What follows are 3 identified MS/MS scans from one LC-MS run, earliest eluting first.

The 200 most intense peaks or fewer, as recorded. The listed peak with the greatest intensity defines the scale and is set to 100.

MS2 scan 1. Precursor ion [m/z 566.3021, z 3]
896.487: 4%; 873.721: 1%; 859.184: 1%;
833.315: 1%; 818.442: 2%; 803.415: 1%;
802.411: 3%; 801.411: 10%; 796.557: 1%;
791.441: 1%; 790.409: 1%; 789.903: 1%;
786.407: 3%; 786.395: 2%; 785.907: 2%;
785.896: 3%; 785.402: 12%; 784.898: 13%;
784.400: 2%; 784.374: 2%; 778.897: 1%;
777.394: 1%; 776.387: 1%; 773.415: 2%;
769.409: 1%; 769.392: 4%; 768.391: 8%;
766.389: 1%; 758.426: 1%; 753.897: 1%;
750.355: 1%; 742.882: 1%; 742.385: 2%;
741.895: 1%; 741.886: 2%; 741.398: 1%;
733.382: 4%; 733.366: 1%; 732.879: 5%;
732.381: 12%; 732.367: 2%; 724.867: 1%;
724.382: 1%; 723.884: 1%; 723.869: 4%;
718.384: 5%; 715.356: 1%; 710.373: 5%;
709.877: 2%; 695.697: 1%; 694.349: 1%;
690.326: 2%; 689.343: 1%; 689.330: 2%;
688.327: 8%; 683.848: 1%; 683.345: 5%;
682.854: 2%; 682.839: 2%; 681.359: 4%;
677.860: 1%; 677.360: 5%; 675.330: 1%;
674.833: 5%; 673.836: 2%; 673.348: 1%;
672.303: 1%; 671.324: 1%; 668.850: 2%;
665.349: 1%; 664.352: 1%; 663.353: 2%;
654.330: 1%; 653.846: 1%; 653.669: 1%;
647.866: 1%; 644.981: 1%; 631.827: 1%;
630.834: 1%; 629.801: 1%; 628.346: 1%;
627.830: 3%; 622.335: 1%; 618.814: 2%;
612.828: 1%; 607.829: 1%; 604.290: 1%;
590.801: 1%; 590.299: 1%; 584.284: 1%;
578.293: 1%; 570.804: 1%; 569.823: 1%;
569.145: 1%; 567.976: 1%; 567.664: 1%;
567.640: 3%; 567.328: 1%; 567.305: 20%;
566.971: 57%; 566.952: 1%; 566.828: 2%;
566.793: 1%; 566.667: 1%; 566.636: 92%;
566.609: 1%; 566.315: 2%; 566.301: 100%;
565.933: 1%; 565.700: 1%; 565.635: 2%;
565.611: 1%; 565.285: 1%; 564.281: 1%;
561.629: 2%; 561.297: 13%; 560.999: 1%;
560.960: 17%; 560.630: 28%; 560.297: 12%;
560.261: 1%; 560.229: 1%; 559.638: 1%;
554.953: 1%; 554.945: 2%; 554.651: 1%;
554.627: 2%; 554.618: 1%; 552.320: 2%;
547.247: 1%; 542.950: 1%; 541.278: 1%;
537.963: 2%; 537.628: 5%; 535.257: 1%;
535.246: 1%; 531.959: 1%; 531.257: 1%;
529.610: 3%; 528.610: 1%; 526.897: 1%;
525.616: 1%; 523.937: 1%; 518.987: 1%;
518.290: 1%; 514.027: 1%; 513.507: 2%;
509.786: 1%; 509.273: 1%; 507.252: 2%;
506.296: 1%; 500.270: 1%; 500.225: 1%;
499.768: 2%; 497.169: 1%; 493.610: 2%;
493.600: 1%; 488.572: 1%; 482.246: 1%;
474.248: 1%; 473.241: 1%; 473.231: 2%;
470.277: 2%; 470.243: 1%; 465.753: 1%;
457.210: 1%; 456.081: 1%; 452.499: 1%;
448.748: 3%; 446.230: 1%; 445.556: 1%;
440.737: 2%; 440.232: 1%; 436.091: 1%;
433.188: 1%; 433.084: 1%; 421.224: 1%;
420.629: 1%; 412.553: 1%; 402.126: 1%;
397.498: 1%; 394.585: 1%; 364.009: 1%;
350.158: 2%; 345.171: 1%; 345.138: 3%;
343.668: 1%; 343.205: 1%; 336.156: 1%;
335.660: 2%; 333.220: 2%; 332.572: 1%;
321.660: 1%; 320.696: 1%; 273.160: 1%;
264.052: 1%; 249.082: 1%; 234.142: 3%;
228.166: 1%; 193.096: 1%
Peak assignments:
m/z 234.142: y2 +KS
m/z 333.220: y3 +V
m/z 518.290: y5 +GQ
m/z 681.359: y6 +Y
m/z 768.391: y7 +S
m/z 896.487: y8 +K
m/z 448.748: y8^2
m/z 612.828: y11^2 +SQI
m/z 677.360: y12^2 +E
m/z 741.398: y13^2 +Q
m/z 784.898: y14^2 +S
m/z 473.231: b4
m/z 560.261: b5 +S
m/z 688.327: b6 +Q
m/z 801.411: b7 +I
m/z 590.299: b10^2 +KSY
m/z 618.814: b11^2 +G
m/z 682.839: b12^2 +Q
m/z 732.381: b13^2 +V
m/z 663.353: y6-H2O
m/z 440.232: y8-NH3^2
m/z 668.850: y12-NH3^2
m/z 776.387: y14-NH3^2
m/z 335.660: b6-H2O^2
m/z 336.156: b6-NH3^2
m/z 784.374: b7-NH3
m/z 499.768: b9-H2O^2
m/z 673.836: b12-H2O^2
m/z 723.869: b13-NH3^2
m/z 773.415: a7
m/z 560.297: p-H2O^3
m/z 560.630: p-NH3^3
m/z 566.301: p^3
m/z 345.138: internal SQE
m/z 500.270: b9-H2O^2 isotope
m/z 560.960: p-NH3^3 isotope
m/z 561.297: p-NH3^3 2nd isotope
m/z 561.629: p-NH3^3 3rd isotope
m/z 566.636: p^3 isotope
m/z 590.801: b10^2 isotope
m/z 664.352: y6-H2O isotope
m/z 677.860: y12^2 isotope
m/z 689.330: b6 isotope
m/z 732.879: b13^2 isotope
m/z 733.382: b13^2 2nd isotope
m/z 741.895: y13^2 isotope
m/z 769.392: y7 isotope
m/z 785.402: y14^2 isotope
m/z 785.907: y14^2 2nd isotope
m/z 786.407: y14^2 3rd isotope
m/z 802.411: b7 isotope
m/z 803.415: b7 2nd isotope
Top candidate: KSQESQIKSYGQVKS (almost certain)
Modifications: none
Theoretical neutral mass: 1695.8792 Da

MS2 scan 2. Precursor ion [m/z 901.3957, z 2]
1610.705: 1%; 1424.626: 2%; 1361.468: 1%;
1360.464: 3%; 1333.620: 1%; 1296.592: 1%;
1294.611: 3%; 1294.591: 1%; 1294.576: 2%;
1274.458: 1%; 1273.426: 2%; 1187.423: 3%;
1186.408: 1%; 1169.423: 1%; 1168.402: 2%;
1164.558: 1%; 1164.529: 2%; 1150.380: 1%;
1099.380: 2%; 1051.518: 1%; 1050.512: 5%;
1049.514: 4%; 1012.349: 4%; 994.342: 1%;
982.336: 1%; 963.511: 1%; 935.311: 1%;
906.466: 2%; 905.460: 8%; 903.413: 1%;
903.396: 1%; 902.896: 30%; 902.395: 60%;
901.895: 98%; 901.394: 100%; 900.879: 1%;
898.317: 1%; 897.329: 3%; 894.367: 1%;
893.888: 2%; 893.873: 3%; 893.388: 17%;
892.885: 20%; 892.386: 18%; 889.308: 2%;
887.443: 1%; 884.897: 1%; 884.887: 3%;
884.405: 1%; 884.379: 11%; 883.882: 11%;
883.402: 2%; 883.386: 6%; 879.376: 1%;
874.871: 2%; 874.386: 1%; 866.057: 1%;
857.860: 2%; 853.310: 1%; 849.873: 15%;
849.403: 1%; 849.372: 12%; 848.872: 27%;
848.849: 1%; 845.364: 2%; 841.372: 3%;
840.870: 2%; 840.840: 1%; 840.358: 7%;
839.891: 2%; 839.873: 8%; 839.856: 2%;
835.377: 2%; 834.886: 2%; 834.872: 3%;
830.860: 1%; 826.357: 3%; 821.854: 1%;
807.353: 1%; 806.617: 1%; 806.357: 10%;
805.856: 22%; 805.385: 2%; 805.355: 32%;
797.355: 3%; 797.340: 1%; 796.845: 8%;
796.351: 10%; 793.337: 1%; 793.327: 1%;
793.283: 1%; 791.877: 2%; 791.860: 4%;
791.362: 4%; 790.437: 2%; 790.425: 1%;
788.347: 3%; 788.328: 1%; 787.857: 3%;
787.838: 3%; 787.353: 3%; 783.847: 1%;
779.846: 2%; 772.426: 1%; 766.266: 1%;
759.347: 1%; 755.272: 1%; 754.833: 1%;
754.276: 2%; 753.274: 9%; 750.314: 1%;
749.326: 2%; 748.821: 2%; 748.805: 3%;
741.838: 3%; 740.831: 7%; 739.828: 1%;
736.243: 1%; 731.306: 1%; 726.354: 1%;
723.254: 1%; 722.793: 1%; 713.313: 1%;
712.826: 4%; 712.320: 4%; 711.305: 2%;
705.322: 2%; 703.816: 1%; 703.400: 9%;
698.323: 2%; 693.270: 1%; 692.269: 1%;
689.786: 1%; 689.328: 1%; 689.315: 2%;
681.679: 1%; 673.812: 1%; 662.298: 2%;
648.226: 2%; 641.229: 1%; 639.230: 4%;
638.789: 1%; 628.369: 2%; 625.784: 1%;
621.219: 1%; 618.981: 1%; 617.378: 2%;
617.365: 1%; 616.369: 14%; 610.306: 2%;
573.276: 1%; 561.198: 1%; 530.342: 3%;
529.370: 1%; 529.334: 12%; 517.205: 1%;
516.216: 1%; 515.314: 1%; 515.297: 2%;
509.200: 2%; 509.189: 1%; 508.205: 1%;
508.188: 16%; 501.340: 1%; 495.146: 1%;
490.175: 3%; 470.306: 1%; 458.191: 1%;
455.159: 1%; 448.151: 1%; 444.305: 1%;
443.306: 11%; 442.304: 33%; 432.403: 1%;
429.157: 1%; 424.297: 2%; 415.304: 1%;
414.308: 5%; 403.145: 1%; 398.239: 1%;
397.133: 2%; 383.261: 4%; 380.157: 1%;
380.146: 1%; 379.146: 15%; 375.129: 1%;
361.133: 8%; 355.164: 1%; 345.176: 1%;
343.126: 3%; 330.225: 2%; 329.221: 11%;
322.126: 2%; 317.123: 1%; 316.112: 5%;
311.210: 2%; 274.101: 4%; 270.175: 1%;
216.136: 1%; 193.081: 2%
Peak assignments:
m/z 193.081: y2 +SS
m/z 322.126: y3 +E
m/z 379.146: y4 +G
m/z 508.188: y5 +E
m/z 639.230: y6 +M
m/z 753.274: y7 +N
m/z 897.329: y9 +GS
m/z 1012.349: y10 +D
m/z 1099.380: y11 +S
m/z 1186.408: y12 +S
m/z 1360.464: y14 +SS
m/z 857.860: y17^2 +KII
m/z 216.136: b2 +SK
m/z 329.221: b3 +I
m/z 442.304: b4 +I
m/z 529.334: b5 +S
m/z 616.369: b6 +S
m/z 703.400: b7 +S
m/z 790.425: b8 +S
m/z 905.460: b9 +D
m/z 1049.514: b11 +GS
m/z 1294.611: b13 +NM
m/z 712.320: b14^2 +E
m/z 740.831: b15^2 +G
m/z 805.355: b16^2 +E
m/z 848.872: b17^2 +S
m/z 361.133: y4-H2O
m/z 490.175: y5-H2O
m/z 621.219: y6-H2O
m/z 736.243: y7-NH3
m/z 994.342: y10-H2O
m/z 1168.402: y12-H2O
m/z 311.210: b3-H2O
m/z 424.297: b4-H2O
m/z 772.426: b8-H2O
m/z 887.443: b9-H2O
m/z 573.276: b12-H2O^2
m/z 638.789: b13-H2O^2
m/z 703.816: b14-NH3^2
m/z 796.351: b16-H2O^2
m/z 839.873: b17-H2O^2
m/z 840.358: b17-NH3^2
m/z 414.308: a4
m/z 501.340: a5
m/z 892.386: p-H2O^2
m/z 901.394: p^2
m/z 403.145: internal EGES
m/z 330.225: b3 isotope
m/z 380.146: y4 isotope
m/z 443.306: b4 isotope
m/z 444.305: b4 2nd isotope
m/z 509.189: y5 isotope
m/z 530.342: b5 isotope
m/z 712.826: b14^2 isotope
m/z 754.276: y7 isotope
m/z 796.845: b16-H2O^2 isotope
m/z 797.340: b16-H2O^2 2nd isotope
m/z 805.856: b16^2 isotope
m/z 806.357: b16^2 2nd isotope
m/z 849.372: b17^2 isotope
m/z 849.873: b17^2 2nd isotope
m/z 892.885: p-H2O^2 isotope
m/z 893.388: p-H2O^2 2nd isotope
m/z 893.888: p-H2O^2 3rd isotope
m/z 901.895: p^2 isotope
m/z 902.395: p^2 2nd isotope
m/z 902.896: p^2 3rd isotope
m/z 906.466: b9 isotope
m/z 1361.468: y14 isotope
Top candidate: SKIISSSSDGSNMEGESS (almost certain)
Modifications: none
Theoretical neutral mass: 1800.7684 Da

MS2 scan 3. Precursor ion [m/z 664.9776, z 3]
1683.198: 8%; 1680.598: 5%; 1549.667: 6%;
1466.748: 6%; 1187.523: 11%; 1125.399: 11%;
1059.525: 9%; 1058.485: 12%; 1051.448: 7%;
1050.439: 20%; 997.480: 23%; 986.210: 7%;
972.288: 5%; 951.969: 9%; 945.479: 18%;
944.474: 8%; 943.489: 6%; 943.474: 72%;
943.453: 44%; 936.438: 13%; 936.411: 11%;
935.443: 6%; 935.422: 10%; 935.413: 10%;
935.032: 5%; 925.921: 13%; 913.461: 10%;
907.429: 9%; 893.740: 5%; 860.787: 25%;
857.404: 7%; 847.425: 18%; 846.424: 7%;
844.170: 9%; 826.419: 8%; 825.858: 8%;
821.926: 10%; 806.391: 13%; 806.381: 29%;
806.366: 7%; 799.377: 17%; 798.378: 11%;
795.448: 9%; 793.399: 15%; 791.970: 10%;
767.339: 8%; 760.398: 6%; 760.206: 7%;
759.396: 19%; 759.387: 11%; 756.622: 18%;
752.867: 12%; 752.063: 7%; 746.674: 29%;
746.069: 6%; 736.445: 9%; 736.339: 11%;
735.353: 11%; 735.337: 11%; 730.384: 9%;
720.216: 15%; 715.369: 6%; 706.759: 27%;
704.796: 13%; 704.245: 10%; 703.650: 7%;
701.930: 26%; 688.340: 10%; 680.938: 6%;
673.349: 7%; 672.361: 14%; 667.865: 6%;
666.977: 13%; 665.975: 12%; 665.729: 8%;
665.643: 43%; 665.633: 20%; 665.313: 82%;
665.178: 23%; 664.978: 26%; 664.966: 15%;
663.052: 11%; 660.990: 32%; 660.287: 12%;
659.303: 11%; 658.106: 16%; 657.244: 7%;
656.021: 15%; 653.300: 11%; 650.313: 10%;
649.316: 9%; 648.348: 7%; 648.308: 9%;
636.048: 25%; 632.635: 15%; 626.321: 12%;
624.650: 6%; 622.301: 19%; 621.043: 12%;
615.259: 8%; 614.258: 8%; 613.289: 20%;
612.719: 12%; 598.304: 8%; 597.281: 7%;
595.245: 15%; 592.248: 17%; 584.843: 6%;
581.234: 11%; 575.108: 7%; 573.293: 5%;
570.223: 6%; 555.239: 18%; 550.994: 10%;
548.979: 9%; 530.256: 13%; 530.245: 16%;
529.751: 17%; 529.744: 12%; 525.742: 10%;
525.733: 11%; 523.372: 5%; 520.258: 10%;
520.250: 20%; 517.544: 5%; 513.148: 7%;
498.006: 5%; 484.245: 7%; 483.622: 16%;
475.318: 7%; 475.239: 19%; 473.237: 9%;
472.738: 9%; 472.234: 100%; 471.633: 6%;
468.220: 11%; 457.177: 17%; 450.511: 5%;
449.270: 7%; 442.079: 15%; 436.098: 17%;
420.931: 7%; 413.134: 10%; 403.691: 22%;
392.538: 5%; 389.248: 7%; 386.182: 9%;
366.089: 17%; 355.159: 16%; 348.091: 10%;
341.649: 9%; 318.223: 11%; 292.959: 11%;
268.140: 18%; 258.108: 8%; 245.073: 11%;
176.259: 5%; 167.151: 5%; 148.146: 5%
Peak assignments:
m/z 672.361: y6
m/z 759.387: y7 +S
m/z 846.424: y8 +S
m/z 943.474: y9 +P
m/z 472.234: y9^2
m/z 1058.485: y10 +D
m/z 529.751: y10^2
m/z 1187.523: y11 +E
m/z 520.250: b4
m/z 648.308: b5 +Q
m/z 735.337: b6 +S
m/z 806.381: b7 +A
m/z 403.691: b7^2
m/z 935.422: b8 +E
m/z 468.220: b8^2
m/z 1050.439: b9 +D
m/z 525.733: b9^2
m/z 704.796: b13^2
m/z 268.140: b2-H2O
m/z 907.429: a8
m/z 659.303: p-NH3^3
m/z 664.978: p^3
m/z 472.738: y9^2 isotope
m/z 473.237: y9^2 2nd isotope
m/z 530.256: y10^2 isotope
m/z 760.398: y7 isotope
m/z 944.474: y9 isotope
m/z 1051.448: b9 isotope
Top candidate: ERFSQSAEDPSSSHMGIK (almost certain)
Modifications: none
Theoretical neutral mass: 1991.9007 Da

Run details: The sample was taken from Mus musculus. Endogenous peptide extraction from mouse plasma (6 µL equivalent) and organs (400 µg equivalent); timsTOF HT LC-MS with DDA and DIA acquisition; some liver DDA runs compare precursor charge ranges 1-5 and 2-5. Recorded for this sample: material: muscle; extract: endogenous peptide extract. The experiment did not involve protease digestion of the sample. The mass spectrometer was timsTOF HT.